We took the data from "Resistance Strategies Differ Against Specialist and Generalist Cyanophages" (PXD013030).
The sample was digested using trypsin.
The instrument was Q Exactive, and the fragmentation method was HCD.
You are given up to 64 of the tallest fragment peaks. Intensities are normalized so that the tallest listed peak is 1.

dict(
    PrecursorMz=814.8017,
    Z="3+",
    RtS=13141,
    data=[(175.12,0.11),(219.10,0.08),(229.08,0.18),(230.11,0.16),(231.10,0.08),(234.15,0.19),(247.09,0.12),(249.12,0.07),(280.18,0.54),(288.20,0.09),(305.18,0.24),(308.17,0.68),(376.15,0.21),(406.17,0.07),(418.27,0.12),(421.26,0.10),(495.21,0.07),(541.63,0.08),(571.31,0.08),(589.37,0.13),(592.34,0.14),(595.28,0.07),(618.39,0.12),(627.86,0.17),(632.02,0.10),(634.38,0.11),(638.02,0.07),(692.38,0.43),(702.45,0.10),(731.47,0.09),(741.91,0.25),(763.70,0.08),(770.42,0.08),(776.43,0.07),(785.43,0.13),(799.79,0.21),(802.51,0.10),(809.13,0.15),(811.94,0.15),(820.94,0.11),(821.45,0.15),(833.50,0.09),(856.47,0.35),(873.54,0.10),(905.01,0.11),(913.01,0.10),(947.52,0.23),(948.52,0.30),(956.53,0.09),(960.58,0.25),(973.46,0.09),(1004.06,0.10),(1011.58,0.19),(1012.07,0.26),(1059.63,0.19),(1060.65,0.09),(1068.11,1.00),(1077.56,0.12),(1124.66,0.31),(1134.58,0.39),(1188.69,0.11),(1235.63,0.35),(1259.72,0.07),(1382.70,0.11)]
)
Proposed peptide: H[Carbamidomethyl]LLGRPPINQAEVSAAISLIASK (confidence 75%) / [Carbamidomethyl]-HLLGRPPINQAEVSAAISLIASK (confidence 15%)
Precursor neutral mass: 2441.383 Da
Assigned peaks (top candidate):
1068.11,y21++
308.17,b2
280.18,a2
692.38,b12++
856.47,b16++
1124.66,y22++
1012.07,y20++ M+1
741.91,b13++
960.58,y10
305.18,y3
947.52,b18-H2O++
1011.58,y20++
234.15,y2
627.86,b11++
230.11,internal SAA
809.13,precursor-NH3+++
811.94,b15-H2O++
821.45,b15++ M+1
592.34,b10++
785.43,b14++
618.39,y6
418.27,y4
634.38,b5
1188.69,y12
820.94,b15++
905.01,y18++
802.51,y8
421.26,b3
873.54,y9
913.01,b17++
1004.06,b19-H2O++
956.53,b18++
731.47,y7
776.43,b14-H2O++
1259.72,y13